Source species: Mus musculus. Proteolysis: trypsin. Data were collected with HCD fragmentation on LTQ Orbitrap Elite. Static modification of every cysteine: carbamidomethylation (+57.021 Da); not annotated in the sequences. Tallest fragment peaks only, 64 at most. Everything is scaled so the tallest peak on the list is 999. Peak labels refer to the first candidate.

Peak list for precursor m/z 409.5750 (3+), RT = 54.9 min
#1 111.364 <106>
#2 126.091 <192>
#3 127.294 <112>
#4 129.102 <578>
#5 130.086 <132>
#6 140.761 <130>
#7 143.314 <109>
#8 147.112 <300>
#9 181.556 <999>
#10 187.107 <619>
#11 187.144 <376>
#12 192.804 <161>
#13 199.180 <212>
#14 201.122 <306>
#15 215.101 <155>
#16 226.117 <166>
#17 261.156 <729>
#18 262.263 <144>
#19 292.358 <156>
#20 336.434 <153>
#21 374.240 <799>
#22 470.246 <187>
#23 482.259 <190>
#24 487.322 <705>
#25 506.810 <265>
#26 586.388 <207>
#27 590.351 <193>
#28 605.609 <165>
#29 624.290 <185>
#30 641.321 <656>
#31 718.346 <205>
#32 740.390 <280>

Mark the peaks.
147.11	y1 +K
261.16	y2 +N
374.24	y3 +I
487.32	y4 +L
586.39	y5 +V
506.81	y9²⁺
215.10	b2 +DV
641.32	b6
740.39	b7 +V
129.10	y1-H2O
130.09	y1-NH3
624.29	b6-NH3
187.11	a2

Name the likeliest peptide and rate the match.
DVKPSNVLINK (prob. 99%)

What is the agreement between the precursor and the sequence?
Calc. m/z 409.5750, error +0.1 ppm.

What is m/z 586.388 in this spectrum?
It is y5 at m/z 586.388: the last 5 residues (VLINK), charge 1+.

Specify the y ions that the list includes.
y1, y2, y3, y4, y5 and y9.

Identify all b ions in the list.
b2, b6 and b7.